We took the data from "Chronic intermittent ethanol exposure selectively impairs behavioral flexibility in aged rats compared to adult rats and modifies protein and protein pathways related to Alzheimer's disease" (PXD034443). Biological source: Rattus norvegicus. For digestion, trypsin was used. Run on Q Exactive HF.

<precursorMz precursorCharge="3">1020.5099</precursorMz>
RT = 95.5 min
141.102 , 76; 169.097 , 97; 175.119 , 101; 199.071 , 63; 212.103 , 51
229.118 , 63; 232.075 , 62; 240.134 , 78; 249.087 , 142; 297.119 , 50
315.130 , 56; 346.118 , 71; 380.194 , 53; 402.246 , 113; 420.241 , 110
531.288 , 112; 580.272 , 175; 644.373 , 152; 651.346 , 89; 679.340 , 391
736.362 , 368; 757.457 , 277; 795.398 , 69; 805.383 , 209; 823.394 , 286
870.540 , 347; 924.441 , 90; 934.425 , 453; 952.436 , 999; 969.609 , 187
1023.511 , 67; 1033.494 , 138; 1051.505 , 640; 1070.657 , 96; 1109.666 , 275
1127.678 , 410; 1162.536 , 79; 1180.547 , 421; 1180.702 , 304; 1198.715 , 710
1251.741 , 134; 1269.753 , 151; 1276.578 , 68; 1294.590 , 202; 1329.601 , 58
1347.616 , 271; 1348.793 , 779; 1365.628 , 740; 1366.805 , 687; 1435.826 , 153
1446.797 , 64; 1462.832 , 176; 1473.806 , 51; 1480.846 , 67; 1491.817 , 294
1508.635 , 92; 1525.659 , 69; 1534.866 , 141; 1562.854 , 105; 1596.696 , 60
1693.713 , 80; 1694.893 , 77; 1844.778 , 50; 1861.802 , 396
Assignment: (tmtpro)-DC(cam)VGSEVENAC(cam)AN(-nh3)PAAGTVILLENLR (confidence 75%)
Assignments:
141.102	PA-CO internal
169.097	PA internal
175.119	y1
229.118	EV internal
232.075	AC(cam) internal
240.134	PAA internal
297.119	ENA-H2O internal
315.130	ENA internal
346.118	NAC(cam) internal
402.246	y3
420.241	b1
531.288	y4
580.272	b2
644.373	y5
651.346	a3
679.340	b3
736.362	b4
757.457	y6
795.398	a5
805.383	b5-H2O
823.394	b5
870.540	y7
924.441	a6
934.425	b6-H2O
952.436	b6
969.609	y8
1023.511	a7
1033.494	b7-H2O
1051.505	b7
1070.657	y9
1109.666	y10-H2O
1127.678	y10
1162.536	b8-H2O
1180.547	b8
1180.702	y11-H2O
1198.715	y11
1251.741	y12-H2O
1269.753	y12
1276.578	b9-H2O
1294.590	b9
1347.616	b10-H2O
1348.793	y13-H2O
1365.628	b10
1366.805	y13
1446.797	y14-NH3
1508.635	b11-NH3
1525.659	b11
1534.866	y15
1596.696	b12
1693.713	b13
1694.893	y16
1844.778	b15-NH3
1861.802	b15